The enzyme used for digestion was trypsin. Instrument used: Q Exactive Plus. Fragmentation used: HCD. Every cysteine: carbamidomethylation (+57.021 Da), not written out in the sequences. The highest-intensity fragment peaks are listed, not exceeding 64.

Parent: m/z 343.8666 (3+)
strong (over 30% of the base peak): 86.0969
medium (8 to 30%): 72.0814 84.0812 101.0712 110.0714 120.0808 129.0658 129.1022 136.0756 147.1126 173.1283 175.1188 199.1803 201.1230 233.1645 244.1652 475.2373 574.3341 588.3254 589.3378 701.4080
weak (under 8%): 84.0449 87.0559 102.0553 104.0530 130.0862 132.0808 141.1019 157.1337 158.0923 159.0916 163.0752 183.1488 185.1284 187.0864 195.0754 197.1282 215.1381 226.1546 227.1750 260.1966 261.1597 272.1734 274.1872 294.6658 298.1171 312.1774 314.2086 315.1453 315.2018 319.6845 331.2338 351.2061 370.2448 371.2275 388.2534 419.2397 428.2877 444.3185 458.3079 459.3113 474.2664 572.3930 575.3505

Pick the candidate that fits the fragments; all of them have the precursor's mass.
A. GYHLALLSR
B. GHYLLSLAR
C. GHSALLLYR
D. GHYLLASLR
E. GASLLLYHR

E
How many b and y ions does each candidate match? 1 for A, 1 for B, 1 for C, 1 for D and 8 for E.

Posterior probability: 99%
Explained peaks: imm(L/I) = 86.10, a2 = 101.07, imm(H) = 110.07, b2 = 129.07, imm(Y) = 136.08, y1-NH3 = 158.09, int(SL-CO) = 173.13, y1 = 175.12, int(LL-CO) = 199.18, int(SL) = 201.12, int(LL) = 227.18, y4²⁺ = 294.67, y2 = 312.18, int(SLL) = 314.21, y5²⁺ = 351.21, y3 = 475.24, y4 = 588.33, y5 = 701.41